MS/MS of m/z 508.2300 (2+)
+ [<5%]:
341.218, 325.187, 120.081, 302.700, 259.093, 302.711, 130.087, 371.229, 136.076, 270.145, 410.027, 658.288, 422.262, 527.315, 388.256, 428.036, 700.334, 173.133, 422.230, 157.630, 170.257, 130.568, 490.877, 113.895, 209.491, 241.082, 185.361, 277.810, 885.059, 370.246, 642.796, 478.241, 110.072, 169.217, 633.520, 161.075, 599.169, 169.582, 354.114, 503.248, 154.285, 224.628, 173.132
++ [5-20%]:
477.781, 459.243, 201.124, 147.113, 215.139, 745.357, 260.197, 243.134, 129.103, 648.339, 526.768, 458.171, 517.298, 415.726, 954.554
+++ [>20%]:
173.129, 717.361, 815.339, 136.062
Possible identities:
1) SIS[+79.9663]MEQLK [0.99]
Mods: phosphorylation on S3
Chemical formula: C39H71N10O17PS
Monoisotopic mass: 1014.4457 Da
Error: -0.2 ppm
Share of listed intensity explained: 59%
Backbone bonds with an ion: 6 of 7
Source protein: Protein piccolo (PCLO, Q9Y6V0)
Location: 4776-4783
Protein's organism: Homo sapiens
Observed mass: 1014.445 Da
Matched peaks:
129.103 y1-H2O
130.087 y1-NH3
147.113 y1
173.129 a2
201.124 b2
260.197 y2
270.145 b3-H3PO4
370.246 y3-H2O
371.229 y3-NH3
388.256 y3
415.726 y7-H3PO4(2+)
459.243 precursor-H3PO4(2+)
517.298 y4
648.339 y5
658.288 b6-H3PO4
717.361 y6-H3PO4
815.339 y6

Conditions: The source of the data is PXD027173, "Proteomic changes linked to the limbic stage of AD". Sample species: Homo sapiens. Recorded for this sample: material: brain tissue, hippocampal formation; clinical group: Alzheimer's disease (Braak stage III-IV); extract: Fe(III)-IMAC phosphopeptide enrichment. The digest was prepared with trypsin. These are HCD spectra acquired on Q Exactive HF.